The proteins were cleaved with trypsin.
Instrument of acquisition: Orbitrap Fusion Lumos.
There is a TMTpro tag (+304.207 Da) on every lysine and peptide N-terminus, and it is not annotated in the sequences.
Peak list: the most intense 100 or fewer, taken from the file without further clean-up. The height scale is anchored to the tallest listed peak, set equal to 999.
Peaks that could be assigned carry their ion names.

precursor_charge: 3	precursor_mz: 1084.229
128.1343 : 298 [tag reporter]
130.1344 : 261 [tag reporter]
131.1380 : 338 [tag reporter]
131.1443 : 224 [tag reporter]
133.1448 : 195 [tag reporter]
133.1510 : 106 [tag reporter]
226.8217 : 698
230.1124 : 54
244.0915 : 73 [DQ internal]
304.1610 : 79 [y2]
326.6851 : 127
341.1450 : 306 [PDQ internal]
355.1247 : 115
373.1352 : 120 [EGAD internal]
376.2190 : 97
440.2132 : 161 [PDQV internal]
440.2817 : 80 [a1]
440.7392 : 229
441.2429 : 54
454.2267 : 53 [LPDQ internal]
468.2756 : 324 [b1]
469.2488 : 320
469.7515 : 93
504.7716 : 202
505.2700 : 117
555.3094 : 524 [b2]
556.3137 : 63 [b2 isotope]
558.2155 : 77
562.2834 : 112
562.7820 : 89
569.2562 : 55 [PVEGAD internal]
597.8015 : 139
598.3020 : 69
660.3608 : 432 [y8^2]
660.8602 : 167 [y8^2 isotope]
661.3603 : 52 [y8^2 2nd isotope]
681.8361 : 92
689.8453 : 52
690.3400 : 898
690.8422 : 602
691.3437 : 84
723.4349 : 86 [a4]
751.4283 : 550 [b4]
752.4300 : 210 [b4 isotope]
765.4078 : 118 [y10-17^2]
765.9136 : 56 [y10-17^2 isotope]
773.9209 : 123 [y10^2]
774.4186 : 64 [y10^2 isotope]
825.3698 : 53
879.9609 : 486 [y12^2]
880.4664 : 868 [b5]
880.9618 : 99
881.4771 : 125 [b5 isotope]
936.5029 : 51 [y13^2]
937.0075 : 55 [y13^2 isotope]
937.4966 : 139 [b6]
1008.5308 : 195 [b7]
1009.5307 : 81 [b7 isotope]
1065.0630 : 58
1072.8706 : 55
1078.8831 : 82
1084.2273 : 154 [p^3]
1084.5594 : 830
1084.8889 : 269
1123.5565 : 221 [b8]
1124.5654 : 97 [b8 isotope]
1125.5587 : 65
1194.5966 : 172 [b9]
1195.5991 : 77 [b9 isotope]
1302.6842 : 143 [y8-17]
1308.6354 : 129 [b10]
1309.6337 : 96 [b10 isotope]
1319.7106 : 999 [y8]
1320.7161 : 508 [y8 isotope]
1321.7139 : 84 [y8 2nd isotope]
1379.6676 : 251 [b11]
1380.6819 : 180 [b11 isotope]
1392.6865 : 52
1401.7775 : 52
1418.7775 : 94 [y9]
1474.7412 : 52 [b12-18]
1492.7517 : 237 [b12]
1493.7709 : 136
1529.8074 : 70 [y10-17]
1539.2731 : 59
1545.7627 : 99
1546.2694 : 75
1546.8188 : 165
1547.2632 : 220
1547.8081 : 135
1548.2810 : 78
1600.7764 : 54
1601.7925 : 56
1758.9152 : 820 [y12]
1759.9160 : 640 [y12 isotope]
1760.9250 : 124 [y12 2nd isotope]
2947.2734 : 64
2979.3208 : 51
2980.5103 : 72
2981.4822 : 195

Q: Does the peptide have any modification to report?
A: None to report.

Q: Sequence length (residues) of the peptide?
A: Peptide length = 24 residues.

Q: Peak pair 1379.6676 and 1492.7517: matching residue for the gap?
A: The peaks are 113.0841 apart, matching leucine or isoleucine (L/I) with residue mass 113.0841.

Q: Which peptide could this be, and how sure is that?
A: {"YSPVEGADANALPDQVPEEVKEER": "99%"}

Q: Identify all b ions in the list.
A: b1, b2, b4, b5, b6, b7, b8, b9, b10, b11 and b12.

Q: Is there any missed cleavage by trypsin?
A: Missed after K21; count 1.